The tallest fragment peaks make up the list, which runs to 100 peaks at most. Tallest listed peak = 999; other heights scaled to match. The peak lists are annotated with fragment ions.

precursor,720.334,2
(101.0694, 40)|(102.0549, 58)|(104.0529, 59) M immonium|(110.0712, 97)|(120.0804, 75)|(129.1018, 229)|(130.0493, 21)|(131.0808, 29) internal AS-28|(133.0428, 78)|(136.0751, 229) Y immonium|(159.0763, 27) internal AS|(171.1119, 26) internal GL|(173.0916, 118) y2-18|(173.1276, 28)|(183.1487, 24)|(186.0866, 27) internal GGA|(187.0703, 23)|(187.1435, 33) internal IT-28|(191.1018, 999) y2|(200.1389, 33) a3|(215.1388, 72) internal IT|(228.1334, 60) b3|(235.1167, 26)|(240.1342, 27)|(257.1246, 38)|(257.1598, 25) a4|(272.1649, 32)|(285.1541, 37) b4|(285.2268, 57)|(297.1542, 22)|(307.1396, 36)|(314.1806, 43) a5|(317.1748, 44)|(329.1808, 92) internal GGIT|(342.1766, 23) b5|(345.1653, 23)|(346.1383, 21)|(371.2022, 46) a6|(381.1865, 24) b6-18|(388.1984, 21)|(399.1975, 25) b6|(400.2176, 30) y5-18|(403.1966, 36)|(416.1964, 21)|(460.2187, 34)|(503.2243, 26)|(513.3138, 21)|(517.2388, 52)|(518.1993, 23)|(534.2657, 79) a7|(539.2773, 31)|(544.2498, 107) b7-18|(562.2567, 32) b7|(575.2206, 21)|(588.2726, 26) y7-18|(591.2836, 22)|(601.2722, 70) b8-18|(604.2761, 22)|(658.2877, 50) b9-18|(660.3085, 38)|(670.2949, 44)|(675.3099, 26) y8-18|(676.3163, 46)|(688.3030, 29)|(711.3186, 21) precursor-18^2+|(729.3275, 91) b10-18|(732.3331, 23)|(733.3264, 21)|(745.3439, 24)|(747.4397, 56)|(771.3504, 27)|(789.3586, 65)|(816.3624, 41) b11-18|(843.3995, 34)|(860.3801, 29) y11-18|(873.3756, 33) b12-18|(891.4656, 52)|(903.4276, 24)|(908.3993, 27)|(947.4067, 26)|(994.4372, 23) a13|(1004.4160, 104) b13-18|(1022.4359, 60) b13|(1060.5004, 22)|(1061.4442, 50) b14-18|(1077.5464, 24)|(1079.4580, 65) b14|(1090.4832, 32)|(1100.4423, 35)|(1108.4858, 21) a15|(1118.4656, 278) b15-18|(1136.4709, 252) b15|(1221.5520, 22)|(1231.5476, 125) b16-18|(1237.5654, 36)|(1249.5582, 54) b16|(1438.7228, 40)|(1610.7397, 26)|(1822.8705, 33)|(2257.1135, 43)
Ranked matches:
#1 GGLGGGYGGASGMGGITA	very high, 99%
Elemental formula: C59H94N18O22S
Monoisotopic mass: 1438.6511 Da
Intensity explained: 63%
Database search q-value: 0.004
From protein: Keratin, type II cytoskeletal 8 (KRT8, P05787)
Position in protein: 48-65
Protein's organism: Homo sapiens
Observed mass: 1438.653 Da
Order not shown by the fragments: G1-L3, G8-M13, T17-A18

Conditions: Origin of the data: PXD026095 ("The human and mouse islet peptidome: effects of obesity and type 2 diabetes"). Species in the dataset: Homo sapiens and Mus musculus. Enzyme: none (no digestion step). The mass spectrometer used for acquisition was Q Exactive.